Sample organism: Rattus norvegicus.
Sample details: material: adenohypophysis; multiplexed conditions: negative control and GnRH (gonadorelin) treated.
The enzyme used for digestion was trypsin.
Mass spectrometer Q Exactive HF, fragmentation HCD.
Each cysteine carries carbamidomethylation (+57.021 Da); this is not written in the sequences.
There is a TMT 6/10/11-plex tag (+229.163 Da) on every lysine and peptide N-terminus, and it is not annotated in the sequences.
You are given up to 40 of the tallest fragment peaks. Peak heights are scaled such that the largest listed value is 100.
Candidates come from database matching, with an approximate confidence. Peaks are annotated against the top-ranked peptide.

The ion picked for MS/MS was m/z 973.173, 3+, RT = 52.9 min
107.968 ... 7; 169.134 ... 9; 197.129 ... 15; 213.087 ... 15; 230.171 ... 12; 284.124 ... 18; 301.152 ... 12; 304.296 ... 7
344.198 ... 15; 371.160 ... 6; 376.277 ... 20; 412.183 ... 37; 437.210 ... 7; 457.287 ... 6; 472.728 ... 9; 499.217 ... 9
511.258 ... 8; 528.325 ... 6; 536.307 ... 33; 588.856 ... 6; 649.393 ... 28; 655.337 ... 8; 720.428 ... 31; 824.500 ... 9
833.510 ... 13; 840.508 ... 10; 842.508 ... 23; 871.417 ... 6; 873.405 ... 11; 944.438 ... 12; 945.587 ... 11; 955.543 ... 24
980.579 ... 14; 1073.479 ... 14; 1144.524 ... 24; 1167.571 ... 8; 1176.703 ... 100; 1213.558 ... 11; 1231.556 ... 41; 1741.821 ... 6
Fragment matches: int(VP-28) (169.134) | int(VP) (197.129) | int(PD) (213.087) | cleaved tag (230.171) | int(PDA) (284.124) | int(PVF) (344.198) | int(ASPD) (371.160) | y1 (376.277) | int(PDAQ) (412.183) | y2 (536.307) | y8(2+) (588.856) | y3 (649.393) | b3 (655.337) | y4 (720.428) | y5 (833.510) | b5 (873.405) | b6 (944.438) | y6 (980.579) | b7 (1073.479) | b8 (1144.524) | y8 (1176.703) | b9-18 (1213.558) | b9 (1231.556) | b14 (1741.821)
Possible sequences:
* FYDM[Oxidation]AAEASPDAQVPVFLALCK, probability 99%
Formula: C127[13C]8H207N27[15N]2O38S2
Calculated mass: 2916.4807 Da
Intensity explained: 75%
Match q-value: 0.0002